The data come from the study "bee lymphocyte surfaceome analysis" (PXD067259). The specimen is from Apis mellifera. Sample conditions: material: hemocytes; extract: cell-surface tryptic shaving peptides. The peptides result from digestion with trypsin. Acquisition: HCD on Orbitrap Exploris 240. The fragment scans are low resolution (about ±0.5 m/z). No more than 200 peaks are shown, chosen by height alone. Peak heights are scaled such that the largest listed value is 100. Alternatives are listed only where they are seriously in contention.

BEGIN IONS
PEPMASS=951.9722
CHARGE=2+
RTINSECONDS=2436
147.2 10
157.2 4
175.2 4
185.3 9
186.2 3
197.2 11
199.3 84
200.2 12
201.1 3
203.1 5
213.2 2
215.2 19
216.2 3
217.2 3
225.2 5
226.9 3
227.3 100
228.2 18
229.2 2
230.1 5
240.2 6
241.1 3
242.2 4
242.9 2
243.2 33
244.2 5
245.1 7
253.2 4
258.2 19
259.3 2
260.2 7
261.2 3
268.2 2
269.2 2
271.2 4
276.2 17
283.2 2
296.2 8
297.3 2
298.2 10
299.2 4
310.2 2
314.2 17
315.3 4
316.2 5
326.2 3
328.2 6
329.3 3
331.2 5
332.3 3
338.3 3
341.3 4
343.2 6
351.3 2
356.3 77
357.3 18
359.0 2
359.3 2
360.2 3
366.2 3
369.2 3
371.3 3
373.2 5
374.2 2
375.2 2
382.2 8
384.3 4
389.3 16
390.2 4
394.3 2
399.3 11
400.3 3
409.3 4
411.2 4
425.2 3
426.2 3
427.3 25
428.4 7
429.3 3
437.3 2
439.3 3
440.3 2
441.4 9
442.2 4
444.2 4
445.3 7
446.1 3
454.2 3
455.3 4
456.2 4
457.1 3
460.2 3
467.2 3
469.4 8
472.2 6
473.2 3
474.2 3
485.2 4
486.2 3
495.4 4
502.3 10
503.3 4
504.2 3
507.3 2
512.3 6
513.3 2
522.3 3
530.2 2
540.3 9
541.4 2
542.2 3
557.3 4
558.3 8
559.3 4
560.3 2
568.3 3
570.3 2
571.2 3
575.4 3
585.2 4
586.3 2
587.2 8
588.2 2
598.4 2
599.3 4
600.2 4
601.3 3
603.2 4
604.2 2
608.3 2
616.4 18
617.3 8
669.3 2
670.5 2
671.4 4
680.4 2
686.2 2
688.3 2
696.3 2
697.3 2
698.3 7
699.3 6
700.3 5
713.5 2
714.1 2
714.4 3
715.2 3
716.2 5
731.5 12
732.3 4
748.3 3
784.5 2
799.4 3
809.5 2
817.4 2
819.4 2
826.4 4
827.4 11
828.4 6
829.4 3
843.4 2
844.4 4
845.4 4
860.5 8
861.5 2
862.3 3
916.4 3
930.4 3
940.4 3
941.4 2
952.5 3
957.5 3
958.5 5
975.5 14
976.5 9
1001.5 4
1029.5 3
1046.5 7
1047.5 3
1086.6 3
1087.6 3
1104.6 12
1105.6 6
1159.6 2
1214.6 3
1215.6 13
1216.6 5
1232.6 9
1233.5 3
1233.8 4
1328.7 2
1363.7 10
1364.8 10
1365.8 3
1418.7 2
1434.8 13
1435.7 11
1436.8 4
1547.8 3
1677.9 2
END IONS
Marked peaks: y1 (147.2), y2 (276.2), y3 (389.3), y4 (502.3), y5 (616.4), y6 (731.5), y7 (860.5), y8 (975.5), y9 (1104.6), y10 (1232.6), y11 (1363.7), y12 (1434.8), y13 (1547.8), b2 (227.3), b3 (356.3), b4 (469.4), b5 (540.3), b6 (671.4), y2-H2O (258.2), y3-H2O (371.3), y5-H2O (598.4), y6-NH3 (714.4), y8-H2O (957.5), y8-NH3 (958.5), y10-H2O (1214.6), y10-NH3 (1215.6), b3-H2O (338.3), a2 (199.3), a3 (328.2), a4 (441.4), b3 13C (357.3), y3 13C (390.2), y4 13C (503.3), b5 13C (541.4), y5 13C (617.3), y6 13C (732.3), y7 13C (861.5), y8 13C (976.5), y9 13C (1105.6), y10-NH3 13C (1216.6), y10 13C (1233.5), y11 13C (1364.8), y12 13C (1435.7)
First choice: LLEIAMQEDEDNLIEK [0.99]
Modified residues: none
Theoretical neutral mass: 1901.9292 Da
Explained intensity: 47%
Cleavages seen: 14 of 15
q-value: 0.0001
Protein: Sterol carrier protein 2 (408904, A0A7M7H2V0)
Residues: 427-442
Taxon: Apis mellifera
Measured neutral mass: 1901.930 Da
Residues the ladder does not order: none